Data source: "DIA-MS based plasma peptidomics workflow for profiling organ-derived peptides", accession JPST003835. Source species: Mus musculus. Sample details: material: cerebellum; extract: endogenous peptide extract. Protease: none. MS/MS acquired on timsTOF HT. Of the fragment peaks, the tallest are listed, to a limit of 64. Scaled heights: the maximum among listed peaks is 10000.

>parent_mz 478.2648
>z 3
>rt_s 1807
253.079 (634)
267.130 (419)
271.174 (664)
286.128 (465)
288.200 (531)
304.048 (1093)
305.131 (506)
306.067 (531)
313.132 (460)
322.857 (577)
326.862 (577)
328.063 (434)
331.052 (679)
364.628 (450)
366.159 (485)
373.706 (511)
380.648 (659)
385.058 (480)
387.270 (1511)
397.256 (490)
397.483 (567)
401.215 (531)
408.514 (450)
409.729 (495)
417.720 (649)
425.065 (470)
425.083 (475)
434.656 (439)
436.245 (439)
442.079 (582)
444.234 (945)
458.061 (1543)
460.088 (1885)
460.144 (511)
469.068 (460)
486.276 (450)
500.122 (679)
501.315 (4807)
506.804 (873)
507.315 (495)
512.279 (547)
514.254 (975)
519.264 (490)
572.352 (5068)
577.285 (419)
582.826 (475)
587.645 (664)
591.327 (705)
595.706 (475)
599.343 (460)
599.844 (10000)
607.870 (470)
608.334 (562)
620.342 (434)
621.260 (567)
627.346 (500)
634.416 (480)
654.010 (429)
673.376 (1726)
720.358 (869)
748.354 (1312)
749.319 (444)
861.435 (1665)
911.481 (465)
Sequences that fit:
- SFWRGNLANVIR, probability 0.99
Chemical formula: C65H101N21O16
Calculated monoisotopic mass: 1431.7735 Da
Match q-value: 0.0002
Order not fixed by the main ion series: G5-N6, I11-R12
Annotated peaks: 271.174 = y_2-NH3, 288.200 = y_2, 387.270 = y_3, 501.315 = y_4, 506.804 = y_9^2, 514.254 = int. WRGN, 572.352 = y_5, 577.285 = b_4, 591.327 = y_10-NH3^2, 599.844 = y_10^2, 673.376 = y_11^2, 720.358 = a_6, 748.354 = b_6, 861.435 = b_7